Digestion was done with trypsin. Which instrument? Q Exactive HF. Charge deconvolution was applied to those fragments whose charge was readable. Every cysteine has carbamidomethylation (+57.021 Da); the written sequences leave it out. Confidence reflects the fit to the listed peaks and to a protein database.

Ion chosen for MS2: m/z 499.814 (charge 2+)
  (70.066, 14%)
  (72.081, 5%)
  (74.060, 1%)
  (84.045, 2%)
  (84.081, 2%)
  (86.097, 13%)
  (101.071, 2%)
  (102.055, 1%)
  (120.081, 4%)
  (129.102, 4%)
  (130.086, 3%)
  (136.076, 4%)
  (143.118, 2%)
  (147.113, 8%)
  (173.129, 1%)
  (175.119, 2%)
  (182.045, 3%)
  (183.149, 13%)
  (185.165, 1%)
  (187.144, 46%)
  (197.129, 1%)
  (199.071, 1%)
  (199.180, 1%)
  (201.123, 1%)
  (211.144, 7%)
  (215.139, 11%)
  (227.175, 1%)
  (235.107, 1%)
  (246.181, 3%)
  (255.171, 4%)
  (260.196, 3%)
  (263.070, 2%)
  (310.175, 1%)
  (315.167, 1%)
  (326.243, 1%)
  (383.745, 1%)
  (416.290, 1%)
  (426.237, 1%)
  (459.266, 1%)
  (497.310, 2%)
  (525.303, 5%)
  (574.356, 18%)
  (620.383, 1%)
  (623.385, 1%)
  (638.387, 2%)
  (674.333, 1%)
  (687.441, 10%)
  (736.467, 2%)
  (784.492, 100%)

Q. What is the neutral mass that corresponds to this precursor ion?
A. 997.613 Da, calculated as (m/z − 1.00728) × 2.

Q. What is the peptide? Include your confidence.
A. TLPLGTGVIK (firm, 99%)

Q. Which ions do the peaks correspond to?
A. y1 (147.11), y2 (260.20), y4 (416.29), y6 (574.36), y7 (687.44), y8 (784.49), b2 (215.14), y1-H2O (129.10), y1-NH3 (130.09), y8-H2O²⁺ (383.75), b2-H2O (197.13), a1 (74.06), a2 (187.14), internal LP-CO (183.15), internal LP (211.14), internal GTGV (315.17), internal PLGTG (426.24), internal PLGTGV (525.30), P immonium (70.07), V immonium (72.08), K-NH3 immonium (84.08), L/I immonium (86.10)

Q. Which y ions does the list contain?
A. y1, y2, y4, y6, y7 and y8.

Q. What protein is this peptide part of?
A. Pantothenate kinase 2 (PANK2, Q8L5Y9), residues 166 to 175; it is shared, with other genes numbering 1.

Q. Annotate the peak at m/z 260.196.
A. Peak at m/z 260.196, assigned y2: the last 2 residues (IK), charge 1+.